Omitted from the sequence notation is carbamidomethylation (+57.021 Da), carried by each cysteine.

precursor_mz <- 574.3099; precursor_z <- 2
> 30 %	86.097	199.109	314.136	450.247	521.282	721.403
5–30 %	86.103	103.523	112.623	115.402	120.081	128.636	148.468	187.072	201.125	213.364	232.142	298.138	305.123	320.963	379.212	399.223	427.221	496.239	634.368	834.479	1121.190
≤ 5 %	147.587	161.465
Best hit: [Formyl]-VADLSLAAFGR
Confidence in the match: 0.90
Formula: C51H82N14O16
Theoretical neutral mass: 1146.6033 Da
Mass error: +1.7 ppm
Share of listed intensity explained: 85%
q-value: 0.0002
Source protein: Adenosylhomocysteinase (SMACR_03032, A0A8S8ZTV9)
Taxon: Sordaria macrospora
Residues whose order the peaks leave open: V1-A2, G10-R11
Explained peaks:
| m/z | ion |
|---|---|
| 86.097 | imm L/I |
| 120.081 | imm F |
| 187.072 | int. AD |
| 199.109 | b2+ |
| 201.125 | int. LS |
| 232.142 | y2+ |
| 314.136 | b3+ |
| 379.212 | y3+ |
| 399.223 | a4+ |
| 427.221 | b4+ |
| 450.247 | y4+ |
| 496.239 | b5-H2O+ |
| 521.282 | y5+ |
| 634.368 | y6+ |
| 721.403 | y7+ |
| 834.479 | y8+ |

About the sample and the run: Sample organism: Sordaria macrospora. Mycelium grown 3 days in BMM, biotin pulse; lysis, Strep-Tactin affinity capture of biotinylated proteins, SDS-PAGE, in-gel trypsin digestion, C18 StageTips; nanoLC C18 on Q Exactive HF, data-dependent top10 HCD; MaxQuant LFQ. Conditions of this sample: material: mycelium, biotin affinity-enriched proteins; medium: Biomalt maize medium. The peptides come from proteins digested with trypsin. Instrument used: Q Exactive HF. Processing: isotope clusters collapsed and converted to charge 1; other peaks left as measured.